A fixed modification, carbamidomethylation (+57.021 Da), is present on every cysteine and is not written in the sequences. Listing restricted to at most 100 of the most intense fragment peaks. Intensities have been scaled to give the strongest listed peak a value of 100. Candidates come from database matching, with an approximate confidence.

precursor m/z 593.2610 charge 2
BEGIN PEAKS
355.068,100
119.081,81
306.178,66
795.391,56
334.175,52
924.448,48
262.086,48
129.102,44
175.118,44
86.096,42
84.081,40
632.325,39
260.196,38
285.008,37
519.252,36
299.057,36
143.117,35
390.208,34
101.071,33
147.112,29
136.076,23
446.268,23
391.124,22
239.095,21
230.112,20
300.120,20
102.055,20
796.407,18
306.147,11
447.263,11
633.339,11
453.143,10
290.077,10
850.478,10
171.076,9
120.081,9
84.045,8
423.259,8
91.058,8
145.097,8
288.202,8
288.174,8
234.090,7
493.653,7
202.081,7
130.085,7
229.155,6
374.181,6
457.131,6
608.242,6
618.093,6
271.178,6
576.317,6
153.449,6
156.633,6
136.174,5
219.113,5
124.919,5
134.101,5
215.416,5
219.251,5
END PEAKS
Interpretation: TCEYIESQR
ID confidence: firm, 99%
Lower-ranked matches: none close
Mods: only the fixed ones | Elemental formula: C48H76N14O19S | Mass error: -4.8 ppm | Share of listed intensity explained: 35% | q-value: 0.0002 | Organism: Saccharomyces cerevisiae | Order not shown by the fragments: T1-C2, S7-Q8
Annotated peaks:
m/z 84.045: imm E-H2O
m/z 86.096: imm L/I
m/z 101.071: imm Q
m/z 102.055: imm E
m/z 136.076: imm Y
m/z 175.118: y1
m/z 234.090: a2
m/z 262.086: b2
m/z 390.208: y3
m/z 391.124: b3
m/z 453.143: int(CEY)
m/z 519.252: y4
m/z 632.325: y5
m/z 795.391: y6
m/z 924.448: y7

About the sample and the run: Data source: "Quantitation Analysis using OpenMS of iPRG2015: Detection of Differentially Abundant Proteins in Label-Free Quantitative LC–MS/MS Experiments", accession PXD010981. Origin (species): Saccharomyces cerevisiae. Experimental condition: strain: S288c (ATCC 204508); material: tryptic digest of whole cells with spiked-in protein digests; spike-in mixture: sample 1. Protein cleavage by trypsin. Precursors were fragmented using HCD; instrument: Q Exactive.